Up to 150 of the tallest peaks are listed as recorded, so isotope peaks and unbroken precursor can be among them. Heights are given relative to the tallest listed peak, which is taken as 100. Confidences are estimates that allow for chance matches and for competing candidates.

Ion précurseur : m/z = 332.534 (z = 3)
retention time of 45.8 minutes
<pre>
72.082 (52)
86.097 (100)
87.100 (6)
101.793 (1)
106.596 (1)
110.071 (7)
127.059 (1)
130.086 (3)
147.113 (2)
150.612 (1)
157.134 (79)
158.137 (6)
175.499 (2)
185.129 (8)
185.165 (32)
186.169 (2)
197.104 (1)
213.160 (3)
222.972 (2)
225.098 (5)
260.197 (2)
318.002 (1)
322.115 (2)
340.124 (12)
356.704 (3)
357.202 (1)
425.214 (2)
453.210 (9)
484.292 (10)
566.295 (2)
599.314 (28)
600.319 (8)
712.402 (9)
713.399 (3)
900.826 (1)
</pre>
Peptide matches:
1) AIVLDSHLK, near certain
Modified residues: none; Chemical formula: C45H78N12O13; Theoretical neutral mass: 994.5811 Da; Share of listed intensity explained: 96%; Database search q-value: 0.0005; Protein: Large ribosomal subunit protein uL4 (rplD, P56032); Location: 4-12; Protein's organism: Helicobacter pylori; Precursor neutral mass: 994.580 Da
Matched peaks:
72.082 imm. V
86.097 imm. L/I
87.100 imm. L/I 13C
110.071 imm. H
130.086 y1-NH3
147.113 y1
157.134 a2
158.137 a2 13C
185.129 b2
185.165 IV-CO internal
186.169 IV-CO internal 13C
197.104 SH-CO internal
213.160 IV internal
225.098 SH internal
260.197 y2
322.115 DSH-H2O internal
340.124 DSH internal
356.704 y6 2+
357.202 y6 2+ 13C
453.210 LDSH internal
484.292 y4
599.314 y5
600.319 y5 13C
712.402 y6

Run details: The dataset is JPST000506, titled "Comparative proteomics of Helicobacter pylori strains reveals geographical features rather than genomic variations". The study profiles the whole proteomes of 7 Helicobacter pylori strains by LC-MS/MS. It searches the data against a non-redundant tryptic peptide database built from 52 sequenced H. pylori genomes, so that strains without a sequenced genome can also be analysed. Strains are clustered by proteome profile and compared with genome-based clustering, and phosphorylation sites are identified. For digestion, trypsin was used.